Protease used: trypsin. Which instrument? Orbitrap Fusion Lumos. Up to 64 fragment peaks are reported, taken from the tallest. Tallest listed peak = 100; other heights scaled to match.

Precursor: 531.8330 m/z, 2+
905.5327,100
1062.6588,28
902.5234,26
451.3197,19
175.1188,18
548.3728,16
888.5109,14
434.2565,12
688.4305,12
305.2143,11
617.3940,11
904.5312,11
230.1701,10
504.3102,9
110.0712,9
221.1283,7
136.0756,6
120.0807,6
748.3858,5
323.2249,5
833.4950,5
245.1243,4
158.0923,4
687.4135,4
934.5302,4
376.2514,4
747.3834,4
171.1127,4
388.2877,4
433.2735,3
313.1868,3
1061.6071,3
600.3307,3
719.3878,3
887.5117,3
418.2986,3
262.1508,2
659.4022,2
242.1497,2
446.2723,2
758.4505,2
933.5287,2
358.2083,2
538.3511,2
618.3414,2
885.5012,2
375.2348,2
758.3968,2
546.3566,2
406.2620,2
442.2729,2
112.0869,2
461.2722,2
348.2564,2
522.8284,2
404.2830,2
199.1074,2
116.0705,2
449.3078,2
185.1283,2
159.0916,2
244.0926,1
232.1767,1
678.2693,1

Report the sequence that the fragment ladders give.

The precursor appears at m/z 531.8330 with charge 2+; its neutral mass is 1061.651 Da.

y ions: C-terminus first, starting mass water plus a proton (19.018):
y1 175.1188: +156.1010 = R
y2 262.1508: +87.0320 = S
y3 375.2348: +113.0840 = L/I
y4 446.2723: +71.0375 = A
y? 687.4135: +241.1412 = possibly L/I + Q
MH+ exceeds the last y ion by 375.25, corresponding to A with the terminal +304.21

The b series goes from the N-terminus, and its starting value is a proton (1.007):
b1 376.2514: +375.2441 = A with the terminal +304.21
b2 433.2735: +57.0221 = G
b3 546.3566: +113.0831 = L/I
b4 617.3940: +71.0374 = A
b5 688.4305: +71.0365 = A
Remaining mass between the last b ion and MH+ - H2O: 356.22 = an unassigned stretch

The match is (tmtpro)-AGLAAISR (calculated mass 1061.652 Da). The steps do not tell L from I, so the letters chosen there are not shown by the ladders.

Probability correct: 0.99
Fragment matches: 112.0869 [R-NH3 immonium] | 158.0923 [y1-NH3] | 175.1188 [y1] | 245.1243 [y2-NH3] | 262.1508 [y2] | 305.2143 [cleaved tag] | 348.2564 [a1] | 358.2083 [y3-NH3] | 375.2348 [y3] | 376.2514 [b1] | 433.2735 [b2] | 446.2723 [y4] | 522.8284 [prec-H2O 2+] | 546.3566 [b3] | 617.3940 [b4] | 687.4135 [y7] | 688.4305 [b5] | 1062.6588 [prec]